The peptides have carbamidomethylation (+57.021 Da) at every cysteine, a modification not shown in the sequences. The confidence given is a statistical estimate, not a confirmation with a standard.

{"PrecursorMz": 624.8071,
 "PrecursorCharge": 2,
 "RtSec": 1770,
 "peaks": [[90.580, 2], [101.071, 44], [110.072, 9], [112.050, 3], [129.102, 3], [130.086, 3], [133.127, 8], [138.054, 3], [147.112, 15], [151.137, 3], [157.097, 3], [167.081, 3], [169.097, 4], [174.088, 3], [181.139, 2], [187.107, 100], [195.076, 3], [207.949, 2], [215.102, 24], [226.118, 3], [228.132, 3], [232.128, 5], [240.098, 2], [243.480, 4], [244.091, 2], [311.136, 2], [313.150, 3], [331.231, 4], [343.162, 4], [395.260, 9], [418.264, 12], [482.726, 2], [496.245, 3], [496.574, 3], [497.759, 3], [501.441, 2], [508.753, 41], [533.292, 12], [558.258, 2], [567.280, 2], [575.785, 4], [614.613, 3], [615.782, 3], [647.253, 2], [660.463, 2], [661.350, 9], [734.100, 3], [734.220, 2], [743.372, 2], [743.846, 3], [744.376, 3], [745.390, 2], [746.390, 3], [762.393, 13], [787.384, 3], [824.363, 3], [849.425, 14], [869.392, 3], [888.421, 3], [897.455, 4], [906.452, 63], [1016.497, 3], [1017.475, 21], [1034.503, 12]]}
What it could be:
1. DVQGSTQDSAIK: 99%
Modifications: none | Chemical formula: C50H85N15O22 | Theoretical neutral mass: 1247.5994 Da | Precursor error: +0.2 ppm | Explained intensity: 74% | Backbone bonds with an ion: 9 of 11 | Protein: Protein disulfide-isomerase A4 (PDIA4, P13667) | Position in protein: 375-386 | Taxon: Homo sapiens | Stretches of unproven order: D1-V2, A10-I11
Matched peaks: 101.071 = Q immonium, 129.102 = y1-H2O, 130.086 = y1-NH3, 147.112 = y1, 187.107 = a2, 215.102 = b2, 228.132 = internal VQ, 244.091 = internal QD, 331.231 = y3, 343.162 = b3, 418.264 = y4, 508.753 = y10-H2O^2, 533.292 = y5, 661.350 = y6, 762.393 = y7, 849.425 = y8, 906.452 = y9, 1016.497 = y10-H2O, 1017.475 = y10-NH3, 1034.503 = y10

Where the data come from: The sample is from Homo sapiens. Sample conditions: strain: HCA2-hTert; material: primary fibroblasts; genotype: wild type; treatment: heavy SILAC labeling (13C6 Arg, 13C6 Lys); time: 4 days of labeling; medium: SILAC MEM with 15% dialyzed FBS; setting: confluent quiescent culture; fraction: 3. Fragmentation: HCD.